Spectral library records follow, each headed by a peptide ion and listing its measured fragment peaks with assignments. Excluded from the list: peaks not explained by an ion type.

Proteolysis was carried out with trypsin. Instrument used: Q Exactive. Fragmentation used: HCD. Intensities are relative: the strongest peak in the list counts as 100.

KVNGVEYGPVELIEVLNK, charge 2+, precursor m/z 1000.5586
147.113	28	y1+
172.071	18	int NG
185.165	21	int VL-CO
213.159	23	int VL
228.134	15	int LN
229.118	16	int VE
243.133	25	int EL
243.145	16	y2-H2O+
244.129	28	y2-NH3+
261.155	100	y2+
271.140	60	int VNG
325.187	21	b3-NH3+
326.171	18	int PVE
342.216	18	b3+
357.213	15	y3-NH3+
374.239	67	y3+
382.207	13	b4-NH3+
400.182	28	int NGVE
439.255	15	int PVEL
470.308	25	a5+
473.308	48	y4+
481.275	13	b5-NH3+
498.303	45	b5+
586.800	37	b11++
602.350	41	y5+
627.346	32	b6+
643.342	24	b12++
643.844	29	b12++ iso1
715.432	14	y6+
790.409	31	b7+
828.516	16	y7+
847.430	27	b8+
1043.555	18	b10+
1153.682	21	y10+
1172.594	41	b11+
1173.595	43	b11+ iso1
1210.705	40	y11+
1211.706	46	y11+ iso1
1285.678	40	b12+
1286.681	42	b12+ iso1
1373.769	29	y12+
1374.770	37	y12+ iso1
1398.763	18	b13+
1399.767	19	b13+ iso1
1502.808	29	y13+
1503.814	44	y13+ iso1
1527.800	21	b14+
1528.807	35	b14+ iso1
1626.875	18	b15+
1627.875	28	b15+ iso1
Confidence in the match: 99%

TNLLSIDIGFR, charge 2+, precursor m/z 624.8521
87.056	3	N immonium
112.087	1	R-NH3 immonium
120.081	9	F immonium
158.092	2	y1-NH3+
171.112	1	int IG
173.128	3	int LS-CO
175.119	11	y1+
183.112	1	int LS-H2O
188.103	6	a2+
198.087	3	b2-H2O+
199.071	6	b2-NH3+
199.180	13	int LL-CO
200.139	4	int NL-CO
201.123	4	int LS
216.098	100	b2+
227.175	4	int LL
228.134	2	int NL
229.118	2	int ID
301.186	3	a3+
305.160	2	y2-NH3+
311.171	3	b3-H2O+
312.155	3	b3-NH3+
316.149	3	int SID
322.187	2	y2+
329.181	27	b3+
362.181	3	y3-NH3+
379.208	5	y3+
429.234	2	int LSID
475.266	1	y4-NH3+
492.292	30	y4+
511.286	1	b5-H2O+
607.319	10	y5+
720.403	9	y6+
807.434	53	y7+
902.508	1	y8-H2O+
920.518	32	y8+
1033.603	15	y9+
Confidence in the match: 99%

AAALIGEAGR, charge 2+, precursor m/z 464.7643
84.045	1	E-H2O immonium
86.097	100	L/I immonium
102.055	4	E immonium
112.087	2	R-NH3 immonium
115.087	29	a2+
143.081	60	b2+
143.118	2	int IG-CO
157.133	18	int AL-CO
158.092	4	y1-NH3+
171.113	3	int IG
175.119	11	y1+
185.128	13	int AL
187.071	5	int GE
199.180	25	int LI-CO
214.118	82	b3+
215.114	2	y2-NH3+
227.175	9	int LI
232.140	2	y2+
256.165	9	int AAL
258.108	2	int GEA
286.151	4	y3-NH3+
298.212	4	int ALI
299.207	17	a4+
300.155	1	int IGE
301.667	3	y6++
303.177	17	y3+
327.202	20	b4+
369.250	1	int AALI
432.221	7	y4+
472.215	2	y5-NH3+
489.241	68	y5+
602.325	49	y6+
715.409	14	y7+
786.445	8	y8+
Confidence in the match: 99%